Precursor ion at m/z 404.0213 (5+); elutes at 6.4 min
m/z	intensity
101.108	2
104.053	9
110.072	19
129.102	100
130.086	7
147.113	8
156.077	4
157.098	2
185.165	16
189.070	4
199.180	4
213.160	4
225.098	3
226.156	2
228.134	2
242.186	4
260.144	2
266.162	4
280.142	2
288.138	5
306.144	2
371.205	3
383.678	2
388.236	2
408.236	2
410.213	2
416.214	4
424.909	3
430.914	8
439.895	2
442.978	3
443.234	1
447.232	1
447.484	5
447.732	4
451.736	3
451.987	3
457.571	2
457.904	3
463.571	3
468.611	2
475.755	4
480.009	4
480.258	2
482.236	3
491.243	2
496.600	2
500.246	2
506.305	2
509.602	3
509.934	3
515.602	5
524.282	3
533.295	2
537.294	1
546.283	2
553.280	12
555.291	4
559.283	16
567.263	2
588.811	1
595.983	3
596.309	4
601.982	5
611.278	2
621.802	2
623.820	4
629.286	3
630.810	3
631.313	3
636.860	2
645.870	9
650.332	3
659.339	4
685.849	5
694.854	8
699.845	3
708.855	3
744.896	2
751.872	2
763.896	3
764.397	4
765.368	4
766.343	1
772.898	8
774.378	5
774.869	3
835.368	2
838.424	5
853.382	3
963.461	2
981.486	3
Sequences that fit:
1. VIKMGVAAHKKSHEESHK	99%
PTMs: none; Chemical formula: C87H146N28O25S; Cleavages seen: 15 of 17; Taxon: Homo sapiens; Observed mass: 2015.070 Da; Order not shown by the fragments: V1-I2, S16-H17
Assignments: [(147.11, "y1 +K"), (371.21, "y3 +SH"), (500.25, "y4 +E"), (629.29, "y5 +E"), (766.34, "y6 +H"), (383.68, "y6^2"), (853.38, "y7 +S"), (981.49, "y8 +K"), (491.24, "y8^2"), (555.29, "y9^2 +K"), (623.82, "y10^2 +H"), (416.21, "y10^3"), (659.34, "y11^2 +A"), (439.90, "y11^3"), (694.85, "y12^2 +A"), (463.57, "y12^3"), (496.60, "y13^3 +V"), (772.90, "y14^2 +G"), (515.60, "y14^3"), (838.42, "y15^2 +M"), (559.28, "y15^3"), (601.98, "y16^3 +K"), (213.16, "b2 +VI"), (129.10, "y1-H2O"), (130.09, "y1-NH3"), (266.16, "y2-H2O"), (482.24, "y4-H2O"), (611.28, "y5-H2O"), (306.14, "y5-H2O^2"), (835.37, "y7-H2O"), (963.46, "y8-H2O"), (546.28, "y9-H2O^2"), (650.33, "y11-H2O^2"), (685.85, "y12-H2O^2"), (763.90, "y14-H2O^2"), (764.40, "y14-NH3^2"), (228.13, "b4-NH3^2"), (185.17, "a2"), (157.10, "GV internal"), (189.07, "MG internal"), (225.10, "SH internal"), (242.19, "IK internal"), (260.14, "KM internal"), (280.14, "AAH internal"), (288.14, "MGV internal"), (408.24, "AAHK internal"), (101.11, "immonium K"), (104.05, "immonium M"), (110.07, "immonium H")]

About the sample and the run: Sample from Homo sapiens. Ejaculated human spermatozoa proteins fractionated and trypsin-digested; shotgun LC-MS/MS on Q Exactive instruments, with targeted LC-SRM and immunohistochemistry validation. Recorded for this sample: material: ejaculated spermatozoa. Fragmentation by HCD.